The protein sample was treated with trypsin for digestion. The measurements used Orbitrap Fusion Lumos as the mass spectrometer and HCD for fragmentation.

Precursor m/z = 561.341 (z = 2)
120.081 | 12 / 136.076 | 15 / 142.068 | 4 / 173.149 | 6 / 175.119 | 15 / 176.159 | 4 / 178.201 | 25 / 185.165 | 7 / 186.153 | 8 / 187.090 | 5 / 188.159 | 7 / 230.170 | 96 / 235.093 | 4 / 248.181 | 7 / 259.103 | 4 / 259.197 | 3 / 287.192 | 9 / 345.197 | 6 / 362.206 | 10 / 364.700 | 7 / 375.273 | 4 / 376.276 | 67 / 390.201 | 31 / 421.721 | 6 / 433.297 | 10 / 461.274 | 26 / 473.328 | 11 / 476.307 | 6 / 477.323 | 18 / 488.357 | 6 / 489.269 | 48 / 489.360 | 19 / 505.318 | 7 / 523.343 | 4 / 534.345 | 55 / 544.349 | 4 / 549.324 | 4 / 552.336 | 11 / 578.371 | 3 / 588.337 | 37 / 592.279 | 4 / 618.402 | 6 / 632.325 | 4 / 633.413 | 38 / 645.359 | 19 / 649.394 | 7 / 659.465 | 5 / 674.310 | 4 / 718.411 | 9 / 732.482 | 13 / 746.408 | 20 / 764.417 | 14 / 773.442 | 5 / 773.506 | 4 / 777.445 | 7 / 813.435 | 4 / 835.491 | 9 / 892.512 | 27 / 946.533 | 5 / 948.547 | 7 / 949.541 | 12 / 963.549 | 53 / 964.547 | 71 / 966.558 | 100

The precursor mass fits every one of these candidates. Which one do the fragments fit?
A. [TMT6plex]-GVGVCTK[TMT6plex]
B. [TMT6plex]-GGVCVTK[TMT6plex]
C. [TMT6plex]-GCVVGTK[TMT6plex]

[TMT6plex]-GCVVGTK[TMT6plex], choice C.

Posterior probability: 99%
Annotation: y(1) 376.276; y(2) 477.323; y(3) 534.345; y(4) 633.413; y(5) 732.482; y(6) 835.491; b(1) 287.192; b(2) 390.201; b(3) 489.269; b(4) 588.337; b(5) 645.359; b(6) 746.408; a(1) 259.197; a(2) 362.206; a(3) 461.274; a(6) 718.411; prec-H2O²⁺ 552.336; tag ion 230.170